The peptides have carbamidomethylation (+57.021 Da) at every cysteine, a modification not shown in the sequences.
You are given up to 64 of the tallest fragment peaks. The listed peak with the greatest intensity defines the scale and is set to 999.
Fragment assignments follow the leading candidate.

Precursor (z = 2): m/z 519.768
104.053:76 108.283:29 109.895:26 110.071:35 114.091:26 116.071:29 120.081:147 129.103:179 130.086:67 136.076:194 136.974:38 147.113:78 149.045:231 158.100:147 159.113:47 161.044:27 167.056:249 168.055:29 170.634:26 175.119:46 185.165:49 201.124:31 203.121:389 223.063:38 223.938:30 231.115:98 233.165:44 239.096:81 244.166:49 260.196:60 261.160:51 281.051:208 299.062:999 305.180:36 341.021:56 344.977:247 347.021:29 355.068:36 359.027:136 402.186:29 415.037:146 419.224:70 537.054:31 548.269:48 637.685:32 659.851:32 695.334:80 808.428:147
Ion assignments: 147.11 y1; 305.18 y3; 419.22 y4; 548.27 y5; 695.33 y6; 808.43 y7; 231.12 b2; 129.10 y1-18; 130.09 y1-17; 203.12 a2; 104.05 immonium M; 120.08 immonium F
Likeliest peptide: MVLFENTGK, firm
Calculated mass: 1037.5216 Da; Bond coverage: 6 of 8; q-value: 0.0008; Protein match: Uncharacterized protein (H312_00333, A0A059F525); Taxon: Anncaliia algerae; Observed mass: 1037.521 Da; Stretches of unproven order: M1-V2, T7-G8

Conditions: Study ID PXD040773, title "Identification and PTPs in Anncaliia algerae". The sample derives from Anncaliia algerae. Spores germinated 2 h at 20 °C; polar tubes sonicated and purified by centrifugation; proteins extracted (total SDS/DTT, SDS, or sequential SDS then DTT), trypsin digested; nano-LC C18, Q Exactive HF-X, data-dependent acquisition, Mascot search. Sample details: material: purified polar tubes from germinated spores; extract: total extract: 2.5% SDS with 100 mM DTT. The proteins underwent trypsin digestion. The method of fragmentation was HCD.